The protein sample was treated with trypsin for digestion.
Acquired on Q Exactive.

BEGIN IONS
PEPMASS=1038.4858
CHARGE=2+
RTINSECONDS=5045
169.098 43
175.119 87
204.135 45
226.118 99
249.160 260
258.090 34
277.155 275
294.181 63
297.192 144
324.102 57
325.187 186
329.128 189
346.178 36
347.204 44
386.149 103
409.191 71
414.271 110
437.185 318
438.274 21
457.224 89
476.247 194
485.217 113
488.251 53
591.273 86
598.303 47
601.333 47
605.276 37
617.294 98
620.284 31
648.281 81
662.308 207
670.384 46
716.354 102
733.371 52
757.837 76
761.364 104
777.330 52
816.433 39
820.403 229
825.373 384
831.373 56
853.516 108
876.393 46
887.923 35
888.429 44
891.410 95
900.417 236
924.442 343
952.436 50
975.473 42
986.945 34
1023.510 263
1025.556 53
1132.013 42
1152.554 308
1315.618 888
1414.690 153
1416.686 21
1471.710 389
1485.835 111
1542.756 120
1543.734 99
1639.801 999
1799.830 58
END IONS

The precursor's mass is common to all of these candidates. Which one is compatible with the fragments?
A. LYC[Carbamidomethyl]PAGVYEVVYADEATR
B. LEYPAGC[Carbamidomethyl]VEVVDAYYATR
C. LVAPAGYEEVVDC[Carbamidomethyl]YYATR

Choose A, LYC[Carbamidomethyl]PAGVYEVVYADEATR. Matched b and y ions: 20 for A, 2 for B and 2 for C.

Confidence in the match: confident, 99%
Identified fragments:
- internal-PA, 169.098
- y_1, 175.119
- internal-PAG, 226.118
- a_2, 249.160
- internal-C[Carbamidomethyl]P, 258.090
- b_2, 277.155
- internal-YC[Carbamidomethyl], 324.102
- internal-PAGV, 325.187
- internal-C[Carbamidomethyl]PA, 329.128
- y_3, 347.204
- internal-C[Carbamidomethyl]PAG, 386.149
- a_3, 409.191
- b_3, 437.185
- y_4, 476.247
- internal-PAGVY, 488.251
- y_5, 591.273
- b_5, 605.276
- internal-PAGVYE, 617.294
- a_7, 733.371
- b_7, 761.364
- y_15^2, 820.403
- y_7, 825.373
- y_16-H2O^2, 891.410
- y_16^2, 900.417
- b_8, 924.442
- y_9, 1023.510
- b_10, 1152.554
- y_11, 1315.618
- b_12, 1414.690
- y_13, 1471.710
- y_14, 1542.756
- y_15, 1639.801
- y_16, 1799.830